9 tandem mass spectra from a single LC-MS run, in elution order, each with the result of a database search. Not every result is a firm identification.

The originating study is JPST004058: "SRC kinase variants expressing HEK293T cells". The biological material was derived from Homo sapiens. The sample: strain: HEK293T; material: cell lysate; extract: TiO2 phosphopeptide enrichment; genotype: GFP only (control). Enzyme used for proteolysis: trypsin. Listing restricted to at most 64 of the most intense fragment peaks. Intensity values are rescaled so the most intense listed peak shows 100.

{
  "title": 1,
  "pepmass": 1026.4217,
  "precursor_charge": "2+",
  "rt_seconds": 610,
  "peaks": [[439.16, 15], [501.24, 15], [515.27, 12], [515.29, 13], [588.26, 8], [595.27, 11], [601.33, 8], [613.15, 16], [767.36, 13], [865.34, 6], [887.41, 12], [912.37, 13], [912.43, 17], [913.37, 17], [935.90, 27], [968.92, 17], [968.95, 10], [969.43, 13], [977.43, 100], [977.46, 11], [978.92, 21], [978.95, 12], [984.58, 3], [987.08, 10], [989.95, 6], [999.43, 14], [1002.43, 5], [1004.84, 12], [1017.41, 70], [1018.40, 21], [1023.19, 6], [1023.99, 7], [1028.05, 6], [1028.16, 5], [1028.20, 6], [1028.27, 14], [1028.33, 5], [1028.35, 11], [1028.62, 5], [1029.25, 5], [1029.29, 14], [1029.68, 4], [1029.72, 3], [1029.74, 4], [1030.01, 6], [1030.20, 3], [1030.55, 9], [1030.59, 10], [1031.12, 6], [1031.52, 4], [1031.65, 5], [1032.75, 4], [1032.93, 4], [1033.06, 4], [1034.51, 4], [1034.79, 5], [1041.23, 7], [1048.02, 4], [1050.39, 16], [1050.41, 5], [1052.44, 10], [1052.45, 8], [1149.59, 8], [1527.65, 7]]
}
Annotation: 439.16 -> y3 +S[Phospho]PR, 1050.39 -> y9, 912.37 -> y16^2, 515.29 -> b5, 887.41 -> b8 +NEE, 1002.43 -> b9 +D, 977.43 -> precursor-H3PO4^2, 1017.41 -> precursor-H2O^2
Best hit: IDASKNEEDEGHSNSS[Phospho]PR
Estimated confidence: 60%
Close rivals: IDASKNEEDEGHS[Phospho]NSSPR [15%]; IDASKNEEDEGHSNS[Phospho]SPR [15%]
From protein: Heterogeneous nuclear ribonucleoprotein D0 (HNRNPD, Q14103)

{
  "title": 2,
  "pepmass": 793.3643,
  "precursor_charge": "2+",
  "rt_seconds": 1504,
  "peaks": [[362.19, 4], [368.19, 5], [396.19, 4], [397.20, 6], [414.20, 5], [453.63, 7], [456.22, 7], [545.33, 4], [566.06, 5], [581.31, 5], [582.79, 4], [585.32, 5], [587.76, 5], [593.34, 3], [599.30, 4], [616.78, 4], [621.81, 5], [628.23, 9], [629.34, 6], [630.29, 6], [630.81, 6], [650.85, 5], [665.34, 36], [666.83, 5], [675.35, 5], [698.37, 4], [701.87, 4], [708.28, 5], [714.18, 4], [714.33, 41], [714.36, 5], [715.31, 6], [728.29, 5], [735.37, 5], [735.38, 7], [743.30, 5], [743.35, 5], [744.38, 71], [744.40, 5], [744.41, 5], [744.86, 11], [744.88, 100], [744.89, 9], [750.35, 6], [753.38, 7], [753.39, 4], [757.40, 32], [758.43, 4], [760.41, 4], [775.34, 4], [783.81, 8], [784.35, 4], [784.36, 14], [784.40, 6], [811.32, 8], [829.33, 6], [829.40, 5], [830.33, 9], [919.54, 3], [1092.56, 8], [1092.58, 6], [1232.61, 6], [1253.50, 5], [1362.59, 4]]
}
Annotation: 757.40 -> y7, 1092.56 -> y10 +PTH, 630.29 -> y11^2 +S[Phospho], 714.33 -> y13^2 +PA, 829.33 -> b8, 585.32 -> y5-H2O, 665.34 -> y13-H3PO4^2, 396.19 -> b5-H3PO4, 811.32 -> b8-H2O, 744.38 -> precursor-H3PO4^2, 784.36 -> precursor-H2O^2
Best hit: SAPAS[Phospho]PTHPGLMSPR
Estimated confidence: 85%
Close rivals: SAPASPT[Phospho]HPGLMSPR [5%]
Mass error: +1.3 ppm
Backbone bonds with an ion: 4 of 14
From protein: Forkhead box protein K1 (FOXK1, P85037)

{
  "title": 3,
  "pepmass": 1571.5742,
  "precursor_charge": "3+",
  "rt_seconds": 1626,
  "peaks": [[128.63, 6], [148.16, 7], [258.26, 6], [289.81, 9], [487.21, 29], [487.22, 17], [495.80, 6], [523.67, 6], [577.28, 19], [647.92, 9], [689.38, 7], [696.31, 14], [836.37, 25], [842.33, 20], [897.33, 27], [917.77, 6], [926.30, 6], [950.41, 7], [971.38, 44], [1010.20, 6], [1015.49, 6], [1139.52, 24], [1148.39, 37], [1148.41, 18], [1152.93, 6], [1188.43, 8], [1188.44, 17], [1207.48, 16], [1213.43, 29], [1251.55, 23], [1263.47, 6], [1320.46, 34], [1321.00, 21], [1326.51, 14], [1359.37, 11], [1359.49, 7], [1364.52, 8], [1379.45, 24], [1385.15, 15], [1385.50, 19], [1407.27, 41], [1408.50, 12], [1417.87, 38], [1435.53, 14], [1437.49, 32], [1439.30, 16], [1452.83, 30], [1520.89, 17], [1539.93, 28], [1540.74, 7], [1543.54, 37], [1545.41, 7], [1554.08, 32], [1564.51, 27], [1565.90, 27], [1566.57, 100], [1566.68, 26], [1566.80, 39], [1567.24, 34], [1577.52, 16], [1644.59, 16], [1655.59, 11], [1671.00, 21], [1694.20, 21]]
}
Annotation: 577.28 -> y5, 950.41 -> y8 +DEE, 1188.43 -> y10 +GT[Phospho], 1320.46 -> y22^2, 1435.53 -> y24^2 +TE, 1543.54 -> y26^2 +DT, 487.21 -> b4, 842.33 -> b7 +PEE, 971.38 -> b8 +E, 1326.51 -> b11 +PEE, 1385.50 -> y12-NH3, 1565.90 -> precursor-NH3^3
Best hit: VEEEPEEEPEETAEDTTEDTEQDEDEEM[Oxidation]DVGT[Phospho]DEEEETAK
Estimated confidence: 70%
Close rivals: VEEEPEEEPEETAEDTTEDTEQDEDEEM[Oxidation]DVGTDEEEET[Phospho]AK [15%]
From protein: Endoplasmin (HSP90B1, P14625)

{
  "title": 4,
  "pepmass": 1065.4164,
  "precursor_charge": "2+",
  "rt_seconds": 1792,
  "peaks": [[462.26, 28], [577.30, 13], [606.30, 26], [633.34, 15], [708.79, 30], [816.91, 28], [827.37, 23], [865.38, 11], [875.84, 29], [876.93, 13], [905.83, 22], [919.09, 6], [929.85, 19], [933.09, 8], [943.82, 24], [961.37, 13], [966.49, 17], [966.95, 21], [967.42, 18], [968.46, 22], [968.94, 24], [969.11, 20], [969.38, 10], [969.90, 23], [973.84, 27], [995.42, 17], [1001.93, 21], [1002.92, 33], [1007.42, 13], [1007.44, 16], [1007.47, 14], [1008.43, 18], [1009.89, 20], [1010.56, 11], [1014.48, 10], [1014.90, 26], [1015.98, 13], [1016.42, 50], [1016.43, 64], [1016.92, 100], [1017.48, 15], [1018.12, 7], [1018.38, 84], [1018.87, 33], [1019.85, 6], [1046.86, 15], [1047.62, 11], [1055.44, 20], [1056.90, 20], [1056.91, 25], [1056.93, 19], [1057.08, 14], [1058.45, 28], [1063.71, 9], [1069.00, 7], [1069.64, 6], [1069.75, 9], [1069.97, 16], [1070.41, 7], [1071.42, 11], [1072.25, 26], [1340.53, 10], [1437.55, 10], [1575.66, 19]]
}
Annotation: 462.26 -> y4, 577.30 -> y5 +D, 875.84 -> y14^2, 1016.42 -> precursor-H3PO4^2, 1056.90 -> precursor-NH3^2, 1016.92 -> precursor-H3PO4^2+i
Best hit: YSEPRPWS[Phospho]STDS[Phospho]DSSLR
Estimated confidence: 15%
Close rivals: YSEPRPWSS[Phospho]TDS[Phospho]DSSLR [10%]; YS[Phospho]EPRPWS[Phospho]STDSDSSLR [10%]; YSEPRPWSST[Phospho]DS[Phospho]DSSLR [5%]

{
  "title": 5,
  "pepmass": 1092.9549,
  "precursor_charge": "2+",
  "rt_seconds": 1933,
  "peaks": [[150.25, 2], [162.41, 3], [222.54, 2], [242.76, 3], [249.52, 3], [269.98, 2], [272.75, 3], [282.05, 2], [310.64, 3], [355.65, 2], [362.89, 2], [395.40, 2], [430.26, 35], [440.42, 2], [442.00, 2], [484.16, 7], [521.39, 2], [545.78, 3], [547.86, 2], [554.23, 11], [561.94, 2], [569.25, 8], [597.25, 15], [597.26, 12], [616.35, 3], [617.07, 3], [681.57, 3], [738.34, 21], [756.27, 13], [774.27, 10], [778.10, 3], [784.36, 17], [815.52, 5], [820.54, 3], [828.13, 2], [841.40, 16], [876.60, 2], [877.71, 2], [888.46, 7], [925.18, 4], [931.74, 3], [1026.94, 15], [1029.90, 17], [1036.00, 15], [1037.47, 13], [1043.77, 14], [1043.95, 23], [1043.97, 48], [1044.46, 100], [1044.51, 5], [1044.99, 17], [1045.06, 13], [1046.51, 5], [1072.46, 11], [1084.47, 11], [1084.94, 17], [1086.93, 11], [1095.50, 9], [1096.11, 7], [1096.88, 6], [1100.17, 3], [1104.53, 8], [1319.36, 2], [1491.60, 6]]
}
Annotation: 430.26 -> y4, 484.16 -> b4, 597.25 -> b5 +I, 569.25 -> a5, 1043.97 -> precursor-H3PO4^2, 1044.46 -> precursor-H3PO4^2+i
Best hit: KGS[Phospho]MISVMSSEGNADT[Phospho]PVSK
Estimated confidence: 25%
Close rivals: KGS[Phospho]MISVMS[Phospho]SEGNADTPVSK [15%]; KGS[Phospho]MIS[Phospho]VMSSEGNADTPVSK [10%]

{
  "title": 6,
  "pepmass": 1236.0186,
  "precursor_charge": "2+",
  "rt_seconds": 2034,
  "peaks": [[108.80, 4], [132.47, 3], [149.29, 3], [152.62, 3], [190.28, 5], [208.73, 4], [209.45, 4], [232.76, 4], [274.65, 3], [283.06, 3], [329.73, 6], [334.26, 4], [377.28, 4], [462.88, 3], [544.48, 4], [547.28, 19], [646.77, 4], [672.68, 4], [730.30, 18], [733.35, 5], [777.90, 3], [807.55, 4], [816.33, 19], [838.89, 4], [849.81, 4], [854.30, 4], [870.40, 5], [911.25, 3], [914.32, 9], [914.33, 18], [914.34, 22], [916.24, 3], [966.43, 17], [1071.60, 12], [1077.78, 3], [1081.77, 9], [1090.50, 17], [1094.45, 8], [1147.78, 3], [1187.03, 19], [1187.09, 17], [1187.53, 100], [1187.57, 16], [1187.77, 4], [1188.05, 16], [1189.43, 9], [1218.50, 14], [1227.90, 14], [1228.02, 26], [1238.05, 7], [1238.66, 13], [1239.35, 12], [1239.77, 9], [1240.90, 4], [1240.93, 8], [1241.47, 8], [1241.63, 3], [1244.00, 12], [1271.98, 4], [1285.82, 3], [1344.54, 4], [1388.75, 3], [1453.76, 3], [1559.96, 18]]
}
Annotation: 547.28 -> y5, 733.35 -> y7 +GE, 870.40 -> y8 +H, 1187.57 -> y11 +FAV, 914.32 -> b9, 966.43 -> y19-H2O^2, 1094.45 -> y22-NH3^2, 816.33 -> b9-H3PO4, 1187.03 -> precursor-H3PO4^2
Best hit: VS[Phospho]PASPAGS[Phospho]PSADFAVHGESLGDR
Estimated confidence: 20%
Close rivals: VSPAS[Phospho]PAGS[Phospho]PSADFAVHGESLGDR [15%]; VSPASPAGS[Phospho]PS[Phospho]ADFAVHGESLGDR [5%]; VS[Phospho]PASPAGSPS[Phospho]ADFAVHGESLGDR [5%]

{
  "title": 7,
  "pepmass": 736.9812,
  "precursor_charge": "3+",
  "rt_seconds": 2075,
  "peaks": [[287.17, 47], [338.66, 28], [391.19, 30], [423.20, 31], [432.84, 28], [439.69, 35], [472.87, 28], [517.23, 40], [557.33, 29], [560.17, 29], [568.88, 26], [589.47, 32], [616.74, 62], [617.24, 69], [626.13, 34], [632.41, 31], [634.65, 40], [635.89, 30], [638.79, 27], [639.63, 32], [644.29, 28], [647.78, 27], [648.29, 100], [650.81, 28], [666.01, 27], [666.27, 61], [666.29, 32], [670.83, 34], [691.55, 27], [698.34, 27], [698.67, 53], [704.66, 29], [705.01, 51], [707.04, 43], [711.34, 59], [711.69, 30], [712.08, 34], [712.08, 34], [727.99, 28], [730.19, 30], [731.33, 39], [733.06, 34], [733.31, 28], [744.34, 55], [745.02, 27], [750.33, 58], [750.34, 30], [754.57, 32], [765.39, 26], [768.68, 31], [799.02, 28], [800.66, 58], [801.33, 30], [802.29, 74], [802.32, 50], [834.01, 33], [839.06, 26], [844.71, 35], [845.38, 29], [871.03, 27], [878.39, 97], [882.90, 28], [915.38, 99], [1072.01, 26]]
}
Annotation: 391.19 -> y3 +DTR, 750.33 -> y6 +EET, 878.39 -> y7 +Q, 439.69 -> y7^2, 647.78 -> y11^2, 802.29 -> b6, 915.38 -> b7 +I, 616.74 -> b10^2 +MEG, 666.27 -> b11^2 +V, 617.24 -> b10^2+i
Best hit: RTS[Phospho]T[Phospho]PVIMEGVQEETDTR
Estimated confidence: 65%
Close rivals: RT[Phospho]ST[Phospho]PVIMEGVQEETDTR [20%]; RT[Phospho]S[Phospho]TPVIMEGVQEETDTR [10%]
From protein: Biorientation of chromosomes in cell division protein 1-like 1 (BOD1L1, Q8NFC6)

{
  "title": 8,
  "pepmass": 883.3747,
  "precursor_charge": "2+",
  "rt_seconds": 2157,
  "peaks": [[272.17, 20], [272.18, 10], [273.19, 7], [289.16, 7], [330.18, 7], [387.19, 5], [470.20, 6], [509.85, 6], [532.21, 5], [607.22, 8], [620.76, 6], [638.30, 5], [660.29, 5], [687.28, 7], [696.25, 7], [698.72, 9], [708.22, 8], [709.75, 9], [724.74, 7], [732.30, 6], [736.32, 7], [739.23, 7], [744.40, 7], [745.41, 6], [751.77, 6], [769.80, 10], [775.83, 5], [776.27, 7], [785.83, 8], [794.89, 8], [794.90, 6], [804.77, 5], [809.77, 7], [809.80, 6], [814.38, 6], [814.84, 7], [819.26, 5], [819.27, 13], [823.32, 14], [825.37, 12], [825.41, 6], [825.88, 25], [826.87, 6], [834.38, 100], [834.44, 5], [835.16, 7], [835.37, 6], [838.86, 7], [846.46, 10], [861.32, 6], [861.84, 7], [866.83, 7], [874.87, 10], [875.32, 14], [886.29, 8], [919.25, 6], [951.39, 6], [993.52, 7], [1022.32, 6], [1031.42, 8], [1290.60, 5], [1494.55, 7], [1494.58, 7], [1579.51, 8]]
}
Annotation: 272.18 -> y2 +PR, 387.19 -> y3 +D, 744.40 -> y6 +PFI, 814.84 -> y13^2, 607.22 -> b5, 1494.58 -> b12, 823.32 -> b7-H2O, 834.38 -> precursor-H3PO4^2, 874.87 -> precursor-NH3^2
Best hit: HKSS[Phospho]SSFT[Phospho]PFIDPR
Estimated confidence: 20%
Close rivals: HKS[Phospho]SSSFT[Phospho]PFIDPR [15%]; HKSSS[Phospho]SFT[Phospho]PFIDPR [10%]; HKSS[Phospho]SS[Phospho]FTPFIDPR [10%]

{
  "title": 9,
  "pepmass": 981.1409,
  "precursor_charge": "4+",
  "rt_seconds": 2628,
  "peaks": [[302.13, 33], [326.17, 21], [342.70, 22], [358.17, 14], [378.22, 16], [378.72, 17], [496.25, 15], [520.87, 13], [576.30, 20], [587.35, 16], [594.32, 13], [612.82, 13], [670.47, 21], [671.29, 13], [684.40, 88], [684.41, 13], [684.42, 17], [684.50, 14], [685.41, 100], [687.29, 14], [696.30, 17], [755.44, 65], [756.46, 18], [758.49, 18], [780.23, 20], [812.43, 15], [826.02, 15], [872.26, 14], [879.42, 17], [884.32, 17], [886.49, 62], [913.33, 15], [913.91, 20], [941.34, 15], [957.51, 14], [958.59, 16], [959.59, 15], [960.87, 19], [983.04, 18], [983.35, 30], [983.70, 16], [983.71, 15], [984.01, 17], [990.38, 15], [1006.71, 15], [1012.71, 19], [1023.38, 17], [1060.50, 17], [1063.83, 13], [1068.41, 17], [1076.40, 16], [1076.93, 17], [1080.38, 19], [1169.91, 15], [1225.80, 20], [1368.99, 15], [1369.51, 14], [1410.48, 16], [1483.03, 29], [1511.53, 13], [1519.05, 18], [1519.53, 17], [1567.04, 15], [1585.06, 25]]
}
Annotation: 587.35 -> y5, 684.41 -> y6 +P, 342.70 -> y6^2, 755.44 -> y7 +A, 378.22 -> y7^2, 886.49 -> y8 +M, 957.51 -> y9 +A, 594.32 -> y11^2 +TE, 1483.03 -> b26^2, 1369.51 -> b25-H3PO4^2
Best hit: IDEPST[Phospho]PYHSMMGDDEDAC[Carbamidomethyl]SDTEATEAMAPDILAR
Estimated confidence: 10%
Close rivals: IDEPSTPYHSMMGDDEDAC[Carbamidomethyl]S[Phospho]DTEATEAMAPDILAR [10%]; IDEPSTPYHS[Phospho]MMGDDEDAC[Carbamidomethyl]SDTEATEAMAPDILAR [10%]; IDEPS[Phospho]TPYHSMMGDDEDAC[Carbamidomethyl]SDTEATEAMAPDILAR [10%]